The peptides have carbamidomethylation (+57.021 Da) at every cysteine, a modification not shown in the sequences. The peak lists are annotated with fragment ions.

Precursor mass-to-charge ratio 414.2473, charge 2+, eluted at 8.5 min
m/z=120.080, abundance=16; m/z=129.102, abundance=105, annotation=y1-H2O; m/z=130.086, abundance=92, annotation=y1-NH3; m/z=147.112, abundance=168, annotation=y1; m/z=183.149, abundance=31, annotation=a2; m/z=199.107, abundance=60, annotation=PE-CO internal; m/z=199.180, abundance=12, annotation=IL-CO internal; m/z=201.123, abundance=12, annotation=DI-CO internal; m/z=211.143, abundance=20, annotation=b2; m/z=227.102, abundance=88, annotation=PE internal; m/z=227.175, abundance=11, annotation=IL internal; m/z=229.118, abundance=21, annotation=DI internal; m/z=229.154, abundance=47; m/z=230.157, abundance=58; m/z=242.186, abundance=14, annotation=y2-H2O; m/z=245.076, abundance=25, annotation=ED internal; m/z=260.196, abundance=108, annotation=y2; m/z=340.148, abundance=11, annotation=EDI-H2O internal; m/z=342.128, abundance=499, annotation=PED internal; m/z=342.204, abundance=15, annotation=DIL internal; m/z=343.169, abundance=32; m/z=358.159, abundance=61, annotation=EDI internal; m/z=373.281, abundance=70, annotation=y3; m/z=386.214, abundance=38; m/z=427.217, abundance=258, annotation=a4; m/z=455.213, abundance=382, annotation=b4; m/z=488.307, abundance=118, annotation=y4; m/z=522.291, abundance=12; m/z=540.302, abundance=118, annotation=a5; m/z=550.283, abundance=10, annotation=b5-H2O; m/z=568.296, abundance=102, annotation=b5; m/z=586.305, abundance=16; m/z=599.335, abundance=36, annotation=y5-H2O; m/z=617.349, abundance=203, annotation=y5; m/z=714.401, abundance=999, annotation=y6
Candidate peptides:
* IPEDILK, 0.99
Modified residues: none
Elemental formula: C38H66N8O12
Theoretical neutral mass: 826.4800 Da
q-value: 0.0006
Neutral mass: 826.480 Da
Residues whose order the peaks leave open: none

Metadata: Proteins were subjected to digestion with trypsin. What were the spectra measured on? Orbitrap Fusion Lumos.